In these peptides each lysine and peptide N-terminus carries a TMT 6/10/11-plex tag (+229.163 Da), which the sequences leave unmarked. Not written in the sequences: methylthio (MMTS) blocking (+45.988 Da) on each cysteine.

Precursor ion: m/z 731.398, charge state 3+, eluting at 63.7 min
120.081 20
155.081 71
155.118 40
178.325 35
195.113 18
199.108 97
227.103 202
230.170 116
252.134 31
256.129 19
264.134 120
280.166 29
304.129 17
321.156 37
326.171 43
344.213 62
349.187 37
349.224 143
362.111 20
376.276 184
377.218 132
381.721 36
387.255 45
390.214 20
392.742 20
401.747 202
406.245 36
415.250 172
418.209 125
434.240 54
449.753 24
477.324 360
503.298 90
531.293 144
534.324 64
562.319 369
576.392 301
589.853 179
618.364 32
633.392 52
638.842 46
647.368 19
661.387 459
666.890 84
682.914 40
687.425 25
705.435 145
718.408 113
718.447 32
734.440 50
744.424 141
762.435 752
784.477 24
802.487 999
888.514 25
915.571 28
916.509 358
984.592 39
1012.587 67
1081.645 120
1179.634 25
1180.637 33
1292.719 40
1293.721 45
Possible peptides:
1. NAFVTPGPPS(+79.97)IPEVTK (prob. 99%)
Bond coverage: 12 of 15
Taxon: Mus musculus
Order taken from the database: P6-G7, P8-S10
Peaks accounted for: 120.081 is immonium F; 155.081 is internal PG; 195.113 is internal PP; 199.108 is internal TP; 227.103 is internal PE; 230.170 is cleaved tag; 252.134 is internal PGP; 256.129 is internal TPG; 326.171 is internal PEV; 344.213 is b1; 349.187 is internal PGPP; 362.111 is internal PPS(+79.97); 376.276 is y1; 387.255 is a2; 392.742 is y5-H2O++; 401.747 is y5++; 415.250 is b2; 477.324 is y2; 534.324 is a3; 562.319 is b3; 576.392 is y3; 589.853 is y9-H3PO4++; 618.364 is y10-H3PO4++; 633.392 is a4; 638.842 is y9++; 661.387 is b4; 666.890 is y11-H3PO4++; 687.425 is y4-H2O; 705.435 is y4; 734.440 is a5; 744.424 is b5-H2O; 762.435 is b5; 784.477 is y5-H2O; 802.487 is y5; 888.514 is a7; 915.571 is y6; 916.509 is b7; 984.592 is y7-H3PO4; 1081.645 is y8-H3PO4; 1292.719 is b11-H3PO4; 1293.721 is b11-H3PO4 13C

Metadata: The biological source of the sample is Mus musculus. Sample conditions: strain: C57BL/6J; material: quadriceps muscle; extract: TiO2 phosphopeptide enrichment (acetyl-lysine flow-through); sex: male; mixed groups: young, aged, aged + Corylin, pooled reference. Protein digestion was performed with trypsin. Spectra were acquired on Orbitrap Fusion Lumos.